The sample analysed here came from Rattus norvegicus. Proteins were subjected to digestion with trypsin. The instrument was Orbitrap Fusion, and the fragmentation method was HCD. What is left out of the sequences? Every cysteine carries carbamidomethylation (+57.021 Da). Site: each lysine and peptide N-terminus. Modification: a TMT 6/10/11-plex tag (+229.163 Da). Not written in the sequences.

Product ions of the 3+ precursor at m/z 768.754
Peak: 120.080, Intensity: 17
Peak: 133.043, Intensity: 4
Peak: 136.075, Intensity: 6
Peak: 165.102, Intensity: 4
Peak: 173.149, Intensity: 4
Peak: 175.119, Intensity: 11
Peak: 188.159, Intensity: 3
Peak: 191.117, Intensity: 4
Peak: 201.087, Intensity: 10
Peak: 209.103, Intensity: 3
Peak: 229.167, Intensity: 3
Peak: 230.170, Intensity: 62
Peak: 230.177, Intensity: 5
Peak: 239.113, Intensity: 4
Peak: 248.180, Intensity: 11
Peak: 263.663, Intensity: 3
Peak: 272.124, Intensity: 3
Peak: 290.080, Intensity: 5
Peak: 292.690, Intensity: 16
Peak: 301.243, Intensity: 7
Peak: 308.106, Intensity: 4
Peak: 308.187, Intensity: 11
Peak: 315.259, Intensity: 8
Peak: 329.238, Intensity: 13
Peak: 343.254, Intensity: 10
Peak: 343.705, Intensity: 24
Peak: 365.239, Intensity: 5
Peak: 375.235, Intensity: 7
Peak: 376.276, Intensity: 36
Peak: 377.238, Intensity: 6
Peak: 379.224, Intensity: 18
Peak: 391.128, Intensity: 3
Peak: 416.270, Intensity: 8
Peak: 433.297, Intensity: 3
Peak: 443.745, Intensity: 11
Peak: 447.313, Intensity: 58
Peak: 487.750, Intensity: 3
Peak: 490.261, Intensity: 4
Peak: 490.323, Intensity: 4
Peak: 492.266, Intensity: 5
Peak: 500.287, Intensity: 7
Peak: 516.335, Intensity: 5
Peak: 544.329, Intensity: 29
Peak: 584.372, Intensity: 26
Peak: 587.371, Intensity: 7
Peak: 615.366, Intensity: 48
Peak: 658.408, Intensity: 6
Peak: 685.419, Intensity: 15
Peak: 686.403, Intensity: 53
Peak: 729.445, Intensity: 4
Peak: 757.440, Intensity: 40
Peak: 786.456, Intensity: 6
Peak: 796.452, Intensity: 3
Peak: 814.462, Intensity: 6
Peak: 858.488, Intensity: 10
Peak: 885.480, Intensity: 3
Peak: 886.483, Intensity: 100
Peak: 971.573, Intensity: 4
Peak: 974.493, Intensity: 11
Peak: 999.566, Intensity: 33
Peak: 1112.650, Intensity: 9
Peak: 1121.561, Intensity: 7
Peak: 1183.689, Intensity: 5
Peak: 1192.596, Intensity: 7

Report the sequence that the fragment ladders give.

The precursor appears at m/z 768.754 with charge 3+; its neutral mass is 2303.240 Da.

y series | from C-terminus | start H2O + H+ (19.018):
y1 376.276: +357.258 = K(+229.16)
y2 447.313: +71.037 = A
y3 584.372: +137.059 = H
y4 685.419: +101.047 = T
y5 814.462: +129.043 = E
y6 974.493: +160.031 = C(+57.02)
y7 1121.561: +147.068 = F
y8 1192.596: +71.035 = A
From the last y ion up to MH+: 1111.65 = an unassigned stretch

We read the b series from the N-terminus, starting from a proton (1.007):
b1 329.238: +328.231 = V with the terminal +229.16
b2 416.270: +87.032 = S
b3 544.329: +128.059 = Q
b4 615.366: +71.037 = A
b5 686.403: +71.037 = A
b6 757.440: +71.037 = A
b7 886.483: +129.043 = E
b8 999.566: +113.083 = L/I
b9 1112.650: +113.084 = L/I
b10 1183.689: +71.039 = A

Match: VSQAAAELLAFCETHAK, calculated mass 2303.235 Da. The masses do not tell L from I, so that choice is not read from the ladders.

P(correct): 0.99
Peak identities: y1+ 376.28; y2+ 447.31; y3+ 584.37; y3++ 292.69; y4+ 685.42; y5+ 814.46; y6+ 974.49; y6++ 487.75; y7+ 1121.56; y8+ 1192.60; b1+ 329.24; b2+ 416.27; b3+ 544.33; b4+ 615.37; b5+ 686.40; b6+ 757.44; b7+ 886.48; b8+ 999.57; b9+ 1112.65; b10+ 1183.69; y5-H2O+ 796.45; a1+ 301.24; a3+ 516.34; a4+ 587.37; a5+ 658.41; a6+ 729.45; a7+ 858.49; a8+ 971.57; AE internal 201.09; HA internal 209.10; TH internal 239.11; AAE internal 272.12; CE internal 290.08; FC internal 308.11; CET internal 391.13; F immonium 120.08; C(cam) immonium 133.04; intact tag 230.17